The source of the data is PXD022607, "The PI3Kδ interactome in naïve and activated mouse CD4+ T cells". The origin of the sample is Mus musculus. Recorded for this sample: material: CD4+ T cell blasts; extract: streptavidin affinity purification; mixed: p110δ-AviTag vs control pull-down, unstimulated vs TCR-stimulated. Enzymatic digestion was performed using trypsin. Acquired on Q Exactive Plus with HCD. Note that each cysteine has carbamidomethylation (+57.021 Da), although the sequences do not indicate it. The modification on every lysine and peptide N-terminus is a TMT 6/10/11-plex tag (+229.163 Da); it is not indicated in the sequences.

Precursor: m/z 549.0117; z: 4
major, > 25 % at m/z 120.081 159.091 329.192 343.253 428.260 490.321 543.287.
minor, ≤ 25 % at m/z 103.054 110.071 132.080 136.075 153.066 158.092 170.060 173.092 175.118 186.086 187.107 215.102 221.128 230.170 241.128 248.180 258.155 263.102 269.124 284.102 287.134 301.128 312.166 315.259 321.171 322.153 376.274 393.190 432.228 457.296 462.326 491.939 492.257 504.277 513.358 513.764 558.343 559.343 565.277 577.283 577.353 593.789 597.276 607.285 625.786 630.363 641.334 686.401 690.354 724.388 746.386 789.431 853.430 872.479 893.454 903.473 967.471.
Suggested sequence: LFSM(ox)ENWGGATFDVAM(ox)R
Conf.: almost certain, 99%
Mods: oxidation on M4 and oxidation on M16
Theoretical neutral mass: 2192.0234 Da
Share of listed intensity explained: 73%
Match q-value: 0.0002
Neutral mass: 2192.018 Da
Interpreted peaks:
120.081: F immonium
159.091: W immonium
343.253: b1
329.192: y3-CH4SO
428.260: y4-CH4SO
490.321: b2
543.287: y5-CH4SO
393.190: y3
230.170: tag ion
175.118: y1
315.259: a1
607.285: y5
577.353: b3
559.343: b3-H2O
187.107: DV-CO internal
492.257: y4
967.471: b6
903.473: b6-CH4SO
690.354: y6-CH4SO
724.388: b4
263.102: FD internal
258.155: y2-CH4SO
322.153: y2
158.092: y1-NH3
853.430: b5
462.326: a2
301.128: NW internal
153.066: y2-NH3++
173.092: AT internal
789.431: b5-CH4SO
215.102: DV internal
186.086: GGA internal
287.134: GGAT internal